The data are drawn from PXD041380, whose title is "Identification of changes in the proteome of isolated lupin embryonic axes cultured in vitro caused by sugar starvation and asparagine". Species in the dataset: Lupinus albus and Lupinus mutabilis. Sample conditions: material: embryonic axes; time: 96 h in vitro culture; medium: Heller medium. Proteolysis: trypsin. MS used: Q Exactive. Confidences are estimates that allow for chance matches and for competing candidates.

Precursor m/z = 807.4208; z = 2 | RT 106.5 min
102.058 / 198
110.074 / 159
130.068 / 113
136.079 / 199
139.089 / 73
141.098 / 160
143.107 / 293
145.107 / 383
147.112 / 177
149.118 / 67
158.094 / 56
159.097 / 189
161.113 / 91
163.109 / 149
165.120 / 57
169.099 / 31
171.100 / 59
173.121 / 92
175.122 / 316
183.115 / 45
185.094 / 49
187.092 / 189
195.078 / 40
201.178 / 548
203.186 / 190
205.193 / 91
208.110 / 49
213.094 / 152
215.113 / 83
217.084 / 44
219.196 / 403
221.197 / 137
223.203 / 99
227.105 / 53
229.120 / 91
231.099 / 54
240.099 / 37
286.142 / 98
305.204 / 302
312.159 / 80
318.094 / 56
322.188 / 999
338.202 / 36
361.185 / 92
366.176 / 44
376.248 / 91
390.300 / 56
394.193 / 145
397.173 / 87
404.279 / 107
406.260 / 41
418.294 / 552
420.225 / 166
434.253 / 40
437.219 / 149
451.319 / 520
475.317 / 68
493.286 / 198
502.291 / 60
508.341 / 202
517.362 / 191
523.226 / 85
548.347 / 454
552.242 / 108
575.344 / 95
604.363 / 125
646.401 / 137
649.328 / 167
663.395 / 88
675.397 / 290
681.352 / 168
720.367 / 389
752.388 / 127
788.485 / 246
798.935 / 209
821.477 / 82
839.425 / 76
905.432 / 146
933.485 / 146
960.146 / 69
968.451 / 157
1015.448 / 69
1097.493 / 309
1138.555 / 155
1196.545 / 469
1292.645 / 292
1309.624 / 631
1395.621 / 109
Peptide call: (+304.21)-LVETLSDDDFR (very strong)
Formula: C63[13C]7H112N17[15N]O25; Calculated monoisotopic mass: 1612.8251 Da; Error: +1.2 ppm; Explained intensity: 26%; Bond coverage: 7 of 10; Order not fixed by the main ion series: T4-D7
Peaks accounted for: y1-NH3 = 158.094 | y1 = 175.122 | int(SDD) = 318.094 | y2 = 322.188 | a1 = 390.300 | b1 = 418.294 | y3 = 437.219 | b2 = 517.362 | y4 = 552.242 | b3 = 646.401 | y8 = 968.451 | y9 = 1097.493 | y10 = 1196.545 | b9 = 1292.645